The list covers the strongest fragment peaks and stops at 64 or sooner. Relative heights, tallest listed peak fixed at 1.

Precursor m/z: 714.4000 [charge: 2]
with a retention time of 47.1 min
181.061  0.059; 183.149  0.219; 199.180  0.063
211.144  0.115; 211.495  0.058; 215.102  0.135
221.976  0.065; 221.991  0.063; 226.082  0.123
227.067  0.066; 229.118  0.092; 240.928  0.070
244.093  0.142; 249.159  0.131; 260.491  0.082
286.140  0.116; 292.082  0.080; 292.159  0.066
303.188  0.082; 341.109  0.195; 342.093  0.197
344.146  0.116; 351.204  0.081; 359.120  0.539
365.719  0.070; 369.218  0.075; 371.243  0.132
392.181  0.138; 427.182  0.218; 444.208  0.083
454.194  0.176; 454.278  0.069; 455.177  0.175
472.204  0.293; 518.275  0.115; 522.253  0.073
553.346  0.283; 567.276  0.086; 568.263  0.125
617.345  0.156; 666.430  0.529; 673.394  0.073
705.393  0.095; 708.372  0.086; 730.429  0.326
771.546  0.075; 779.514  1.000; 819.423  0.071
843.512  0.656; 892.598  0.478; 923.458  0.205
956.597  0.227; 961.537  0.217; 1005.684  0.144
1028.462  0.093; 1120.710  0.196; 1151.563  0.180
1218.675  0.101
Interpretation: QDDLIILVM[Oxidation]PVR (confidence 99%)
Error: +0.0 ppm
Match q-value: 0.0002
Taxon: Chlorobaculum tepidum
Order not shown by the fragments: Q1-D2, P10-R12
Peak annotations:
mz,ion
371.243,y3
518.275,y4
617.345,y5
730.429,y6
365.719,y6++
843.512,y7
956.597,y8
244.093,b2
359.120,b3
472.204,b4
454.278,y4-CH4SO
553.346,y5-CH4SO
666.430,y6-CH4SO
779.514,y7-CH4SO
892.598,y8-CH4SO
1005.684,y9-CH4SO
1120.710,y10-CH4SO
226.082,b2-H2O
227.067,b2-NH3
341.109,b3-H2O
342.093,b3-NH3
454.194,b4-H2O
455.177,b4-NH3
567.276,b5-H2O
568.263,b5-NH3
444.208,a4
705.393,precursor-H2O++
344.146,int(DDL)
Probably mixed in: LYDLSQELFSGR, charge 2, m/z 714.36; its peaks: b3 392.181, y6 708.372, y8 923.458, y10 1151.563

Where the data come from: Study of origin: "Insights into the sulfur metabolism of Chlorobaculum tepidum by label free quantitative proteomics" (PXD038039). The sample material stems from Chlorobaculum tepidum TLS. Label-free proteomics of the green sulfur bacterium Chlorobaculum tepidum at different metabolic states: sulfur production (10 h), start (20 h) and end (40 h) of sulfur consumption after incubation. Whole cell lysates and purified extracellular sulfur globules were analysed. Proteins were subjected to digestion with trypsin. Frag. method: HCD.